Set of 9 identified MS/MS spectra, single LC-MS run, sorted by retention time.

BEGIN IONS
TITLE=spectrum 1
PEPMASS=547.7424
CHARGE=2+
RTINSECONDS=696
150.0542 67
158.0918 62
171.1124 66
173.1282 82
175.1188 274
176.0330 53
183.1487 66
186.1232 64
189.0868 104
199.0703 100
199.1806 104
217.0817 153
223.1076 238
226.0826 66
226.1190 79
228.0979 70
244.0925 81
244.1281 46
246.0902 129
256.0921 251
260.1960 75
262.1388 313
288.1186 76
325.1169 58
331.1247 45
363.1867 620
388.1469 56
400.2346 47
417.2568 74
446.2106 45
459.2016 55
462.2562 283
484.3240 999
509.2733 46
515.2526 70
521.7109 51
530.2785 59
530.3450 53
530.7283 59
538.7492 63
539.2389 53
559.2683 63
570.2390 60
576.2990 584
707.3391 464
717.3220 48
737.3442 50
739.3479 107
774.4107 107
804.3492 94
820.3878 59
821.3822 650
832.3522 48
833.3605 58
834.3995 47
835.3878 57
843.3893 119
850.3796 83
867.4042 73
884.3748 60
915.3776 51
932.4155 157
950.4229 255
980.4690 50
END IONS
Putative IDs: {"GSENMNVTDK": "99%"}
Mods: none; Precursor mass error: -0.7 ppm
Peak assignments: 262.1388 (y2), 363.1867 (y3), 462.2562 (y4), 576.2990 (y5), 707.3391 (y6), 821.3822 (y7), 950.4229 (y8), 388.1469 (b4), 244.1281 (y2-18), 559.2683 (y5-17), 804.3492 (y7-17), 932.4155 (y8-18), 256.0921 (b3-18), 189.0868 (SE-28 internal), 199.0703 (SE-18 internal), 217.0817 (SE internal), 226.0826 (EN-18 internal), 244.0925 (EN internal), 246.0902 (NM internal), 331.1247 (SEN internal), 459.2016 (NMNV internal)

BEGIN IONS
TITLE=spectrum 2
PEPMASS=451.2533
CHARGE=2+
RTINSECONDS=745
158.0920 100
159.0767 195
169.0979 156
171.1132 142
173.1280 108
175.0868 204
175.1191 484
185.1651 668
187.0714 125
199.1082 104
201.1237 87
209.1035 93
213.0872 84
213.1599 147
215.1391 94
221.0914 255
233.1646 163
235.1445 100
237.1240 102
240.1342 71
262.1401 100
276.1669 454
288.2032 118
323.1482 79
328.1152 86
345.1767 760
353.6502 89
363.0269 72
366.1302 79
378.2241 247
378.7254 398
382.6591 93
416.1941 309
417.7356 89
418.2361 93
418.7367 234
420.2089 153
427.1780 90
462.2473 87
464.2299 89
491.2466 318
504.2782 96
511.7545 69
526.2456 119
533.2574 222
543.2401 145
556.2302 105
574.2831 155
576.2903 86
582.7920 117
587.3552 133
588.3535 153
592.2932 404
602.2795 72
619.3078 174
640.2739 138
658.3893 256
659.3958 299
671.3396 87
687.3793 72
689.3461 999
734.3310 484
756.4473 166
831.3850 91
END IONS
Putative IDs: {"VLPTASADK": "99%"}
Mods: none; Precursor mass error: +0.4 ppm
Peak assignments: 262.1401 (y2), 420.2089 (y4), 491.2466 (y5), 592.2932 (y6), 689.3461 (y7), 345.1767 (y7^2), 213.1599 (b2), 237.1240 (y5-18^2), 574.2831 (y6-18), 671.3396 (y7-18), 185.1651 (a2), 543.2401 (PTASAD internal)
Likely also present: APDDLDTR, charge 2, m/z 451.71; its peaks: 169.0979 (b2), 175.1191 (y1), 276.1669 (y2), 504.2782 (y4), 619.3078 (y5), 734.3310 (y6), 831.3850 (y7)

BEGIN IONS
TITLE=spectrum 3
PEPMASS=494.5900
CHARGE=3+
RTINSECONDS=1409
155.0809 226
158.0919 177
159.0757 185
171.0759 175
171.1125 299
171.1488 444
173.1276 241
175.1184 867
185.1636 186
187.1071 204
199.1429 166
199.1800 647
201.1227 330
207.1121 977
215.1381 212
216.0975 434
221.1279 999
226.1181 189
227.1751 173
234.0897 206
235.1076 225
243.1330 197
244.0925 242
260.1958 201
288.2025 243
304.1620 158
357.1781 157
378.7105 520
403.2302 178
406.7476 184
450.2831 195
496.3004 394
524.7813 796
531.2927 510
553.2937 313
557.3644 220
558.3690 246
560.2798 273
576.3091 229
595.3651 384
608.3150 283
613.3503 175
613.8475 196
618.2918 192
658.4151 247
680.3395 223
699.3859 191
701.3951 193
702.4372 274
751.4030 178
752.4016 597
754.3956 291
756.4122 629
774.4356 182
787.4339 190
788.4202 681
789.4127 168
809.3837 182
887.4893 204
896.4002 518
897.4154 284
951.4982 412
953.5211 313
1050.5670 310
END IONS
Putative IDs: {"GLC(+57.02)TPGDSVVALHR": "90%"}
Mods: carbamidomethylation on C3; Precursor mass error: +1.7 ppm
Peak assignments: 175.1184 (y1), 496.3004 (y4), 595.3651 (y5), 953.5211 (y9), 1050.5670 (y10), 576.3091 (y11^2), 171.1125 (b2), 158.0919 (y1-17)

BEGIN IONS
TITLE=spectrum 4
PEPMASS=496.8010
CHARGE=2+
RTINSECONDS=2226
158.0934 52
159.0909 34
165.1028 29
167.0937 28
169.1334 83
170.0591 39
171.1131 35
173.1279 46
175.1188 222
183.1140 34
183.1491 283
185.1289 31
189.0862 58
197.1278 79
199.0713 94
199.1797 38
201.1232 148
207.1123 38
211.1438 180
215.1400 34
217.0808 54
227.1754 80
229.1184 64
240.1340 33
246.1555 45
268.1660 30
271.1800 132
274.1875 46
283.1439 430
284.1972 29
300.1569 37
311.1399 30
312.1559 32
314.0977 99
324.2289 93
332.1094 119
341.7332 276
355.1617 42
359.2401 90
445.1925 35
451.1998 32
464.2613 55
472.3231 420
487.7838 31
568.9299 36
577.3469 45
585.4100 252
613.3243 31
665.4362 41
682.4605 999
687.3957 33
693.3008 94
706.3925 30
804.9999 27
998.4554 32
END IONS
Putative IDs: {"FYPLLLAR": "99%"}
Mods: none; Precursor mass error: +2.0 ppm
Peak assignments: 175.1188 (y1), 246.1555 (y2), 359.2401 (y3), 472.3231 (y4), 585.4100 (y5), 682.4605 (y6), 341.7332 (y6^2), 311.1399 (b2), 158.0934 (y1-17), 665.4362 (y6-17), 283.1439 (a2), 183.1491 (PL-28 internal), 185.1289 (LA internal), 199.1797 (LL-28 internal), 211.1438 (PL internal), 227.1754 (LL internal), 324.2289 (PLL internal)

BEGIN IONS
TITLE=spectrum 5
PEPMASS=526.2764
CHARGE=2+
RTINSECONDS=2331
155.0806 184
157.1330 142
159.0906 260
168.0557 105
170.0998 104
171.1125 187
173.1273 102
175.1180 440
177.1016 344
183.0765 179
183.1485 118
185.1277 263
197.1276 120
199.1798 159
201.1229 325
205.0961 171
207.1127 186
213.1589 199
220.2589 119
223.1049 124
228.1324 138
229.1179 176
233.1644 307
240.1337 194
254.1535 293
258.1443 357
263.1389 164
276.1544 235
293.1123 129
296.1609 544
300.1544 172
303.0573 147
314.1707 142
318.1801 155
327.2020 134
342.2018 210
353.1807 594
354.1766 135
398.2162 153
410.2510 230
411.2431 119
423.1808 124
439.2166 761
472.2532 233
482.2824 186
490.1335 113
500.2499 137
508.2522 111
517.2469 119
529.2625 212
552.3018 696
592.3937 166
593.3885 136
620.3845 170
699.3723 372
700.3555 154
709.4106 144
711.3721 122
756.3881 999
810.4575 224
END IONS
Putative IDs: {"(-17.03)-QALGFIYEK": "99%"}
Mods: cyclisation to pyroglutamate on the N-terminus; Precursor mass error: -0.3 ppm
Peak assignments: 276.1544 (y2), 439.2166 (y3), 552.3018 (y4), 699.3723 (y5), 756.3881 (y6), 183.0765 (b2), 296.1609 (b3), 353.1807 (b4), 500.2499 (b5), 258.1443 (y2-18), 155.0806 (a2), 472.2532 (a5), 318.1801 (LGF internal)

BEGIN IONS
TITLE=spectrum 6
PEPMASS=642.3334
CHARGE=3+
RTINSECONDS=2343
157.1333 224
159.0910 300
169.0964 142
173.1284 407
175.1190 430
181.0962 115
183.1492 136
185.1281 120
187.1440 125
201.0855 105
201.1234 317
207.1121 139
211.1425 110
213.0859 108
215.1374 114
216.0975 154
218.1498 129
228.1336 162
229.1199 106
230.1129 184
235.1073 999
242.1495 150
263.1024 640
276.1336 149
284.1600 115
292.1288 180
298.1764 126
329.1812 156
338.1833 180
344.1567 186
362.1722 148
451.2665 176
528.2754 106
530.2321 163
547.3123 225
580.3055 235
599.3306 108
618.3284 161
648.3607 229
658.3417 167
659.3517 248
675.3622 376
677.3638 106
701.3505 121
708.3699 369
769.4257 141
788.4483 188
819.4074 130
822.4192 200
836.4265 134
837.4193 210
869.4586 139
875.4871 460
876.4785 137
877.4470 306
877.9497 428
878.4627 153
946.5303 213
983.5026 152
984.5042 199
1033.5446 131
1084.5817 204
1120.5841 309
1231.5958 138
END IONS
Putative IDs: {"DFVTTLQSSASIQSEIAK": "99%"}
Mods: none; Precursor mass error: -0.3 ppm
Peak assignments: 218.1498 (y2), 547.3123 (y5), 675.3622 (y6), 338.1833 (y6^2), 788.4483 (y7), 875.4871 (y8), 946.5303 (y9), 1033.5446 (y10), 1120.5841 (y11), 263.1024 (b2), 362.1722 (b3), 677.3638 (b6), 201.1234 (y2-17), 658.3417 (y6-17), 329.1812 (y6-18^2), 1231.5958 (y12-17), 344.1567 (b3-18), 659.3517 (b6-18), 235.1073 (a2)

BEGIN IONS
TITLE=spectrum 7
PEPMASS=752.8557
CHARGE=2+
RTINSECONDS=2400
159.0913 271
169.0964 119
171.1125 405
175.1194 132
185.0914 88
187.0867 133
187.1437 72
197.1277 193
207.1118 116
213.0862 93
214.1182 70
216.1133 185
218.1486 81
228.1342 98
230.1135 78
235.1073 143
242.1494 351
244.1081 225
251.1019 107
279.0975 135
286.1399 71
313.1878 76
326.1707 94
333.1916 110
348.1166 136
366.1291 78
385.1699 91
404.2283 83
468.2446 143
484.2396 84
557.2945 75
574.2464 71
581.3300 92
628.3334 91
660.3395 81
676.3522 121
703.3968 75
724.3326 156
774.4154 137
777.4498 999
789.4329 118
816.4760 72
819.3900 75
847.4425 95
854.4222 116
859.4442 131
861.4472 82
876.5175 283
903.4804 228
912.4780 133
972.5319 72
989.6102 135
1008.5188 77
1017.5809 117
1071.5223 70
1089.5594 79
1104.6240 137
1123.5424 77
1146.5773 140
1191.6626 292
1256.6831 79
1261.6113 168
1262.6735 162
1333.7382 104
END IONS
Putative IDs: {"GWDGWNLEDTLAK": "99%"}
Mods: none; Precursor mass error: -1.7 ppm
Peak assignments: 218.1486 (y2), 676.3522 (y6), 789.4329 (y7), 903.4804 (y8), 1089.5594 (y9), 1146.5773 (y10), 1261.6113 (y11), 244.1081 (b2), 216.1133 (a2), 159.0913 (imm(W))
Likely also present: VAAASDLVPVLSSFK, charge 2, m/z 752.42; its peaks: 171.1125 (b2), 242.1494 (b3), 313.1878 (b4), 468.2446 (y4), 581.3300 (y5), 628.3334 (b7), 777.4498 (y7), 876.5175 (y8), 989.6102 (y9), 1104.6240 (y10), 1191.6626 (y11), 1333.7382 (y13)

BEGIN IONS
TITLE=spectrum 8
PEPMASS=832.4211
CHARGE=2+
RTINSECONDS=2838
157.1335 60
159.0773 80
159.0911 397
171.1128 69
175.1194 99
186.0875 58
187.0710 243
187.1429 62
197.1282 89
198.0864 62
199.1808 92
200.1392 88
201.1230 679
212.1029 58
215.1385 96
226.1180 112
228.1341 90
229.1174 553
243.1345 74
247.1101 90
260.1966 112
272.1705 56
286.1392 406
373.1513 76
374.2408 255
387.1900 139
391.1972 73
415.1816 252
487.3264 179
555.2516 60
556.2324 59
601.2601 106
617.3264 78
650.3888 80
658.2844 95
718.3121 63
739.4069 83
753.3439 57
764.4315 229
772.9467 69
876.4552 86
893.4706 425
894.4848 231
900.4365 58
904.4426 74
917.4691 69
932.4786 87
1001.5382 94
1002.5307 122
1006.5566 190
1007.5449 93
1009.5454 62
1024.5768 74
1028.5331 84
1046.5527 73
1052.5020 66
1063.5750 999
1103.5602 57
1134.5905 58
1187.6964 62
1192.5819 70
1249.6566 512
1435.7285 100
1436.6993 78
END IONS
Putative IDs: {"DLGEWGLENYLNIK": "99%"}
Mods: none; Precursor mass error: +1.4 ppm
Peak assignments: 260.1966 (y2), 374.2408 (y3), 487.3264 (y4), 650.3888 (y5), 764.4315 (y6), 893.4706 (y7), 1006.5566 (y8), 1063.5750 (y9), 1249.6566 (y10), 1435.7285 (y12), 229.1174 (b2), 286.1392 (b3), 415.1816 (b4), 601.2601 (b5), 658.2844 (b6), 876.4552 (y7-17), 1046.5527 (y9-17), 201.1230 (a2), 387.1900 (a4), 159.0773 (GE-28 internal), 171.1128 (LG internal), 187.0710 (GE internal), 200.1392 (LN-28 internal), 215.1385 (LE-28 internal), 228.1341 (LN internal), 243.1345 (LE internal), 373.1513 (GEW internal), 391.1972 (NYL internal), 159.0911 (imm(W))

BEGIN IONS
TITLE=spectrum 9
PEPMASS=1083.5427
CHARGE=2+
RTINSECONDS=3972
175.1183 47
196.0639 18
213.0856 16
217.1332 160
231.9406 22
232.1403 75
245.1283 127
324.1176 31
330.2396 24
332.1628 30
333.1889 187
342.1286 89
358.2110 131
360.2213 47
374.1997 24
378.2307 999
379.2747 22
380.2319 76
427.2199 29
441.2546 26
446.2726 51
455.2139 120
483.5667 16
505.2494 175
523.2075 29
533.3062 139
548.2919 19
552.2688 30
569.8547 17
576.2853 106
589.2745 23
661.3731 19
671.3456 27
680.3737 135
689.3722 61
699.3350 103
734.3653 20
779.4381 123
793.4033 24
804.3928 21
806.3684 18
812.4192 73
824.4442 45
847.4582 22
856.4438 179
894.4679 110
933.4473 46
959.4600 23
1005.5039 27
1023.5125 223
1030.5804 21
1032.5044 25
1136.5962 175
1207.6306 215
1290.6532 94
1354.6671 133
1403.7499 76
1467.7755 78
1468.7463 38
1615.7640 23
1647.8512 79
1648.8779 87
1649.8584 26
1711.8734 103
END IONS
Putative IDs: {"(-17.03)-QTELPFLM(+15.99)AIEDVFSITGR": "99%"}
Mods: cyclisation to pyroglutamate on the N-terminus and oxidation on M8; Precursor mass error: -0.3 ppm
Peak assignments: 175.1183 (y1), 232.1403 (y2), 333.1889 (y3), 446.2726 (y4), 533.3062 (y5), 680.3737 (y6), 779.4381 (y7), 894.4679 (y8), 1023.5125 (y9), 1136.5962 (y10), 1207.6306 (y11), 1354.6671 (y12), 1711.8734 (y15), 856.4438 (y15^2), 213.0856 (b2), 342.1286 (b3), 455.2139 (b4), 552.2688 (b5), 699.3350 (b6), 812.4192 (b7), 959.4600 (b8), 1005.5039 (y9-18), 1403.7499 (y13-64), 824.4442 (y15-64^2), 324.1176 (b3-18), 1615.7640 (b14-18), 427.2199 (a4), 217.1332 (PF-28 internal), 245.1283 (PF internal), 332.1628 (LM(+15.99)A internal), 358.2110 (LPF internal), 505.2494 (PFLM(+15.99) internal), 576.2853 (PFLM(+15.99)A internal), 689.3722 (PFLM(+15.99)AI internal)

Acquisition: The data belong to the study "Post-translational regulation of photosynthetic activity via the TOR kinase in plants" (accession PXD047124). The sample comes from Nicotiana benthamiana. Sample conditions: material: leaf; treatment: biotin labelling; time: 2 h; extract: streptavidin enrichment of biotinylated proteins. The sample was digested using trypsin. Which instrument and fragmentation? Q Exactive and HCD.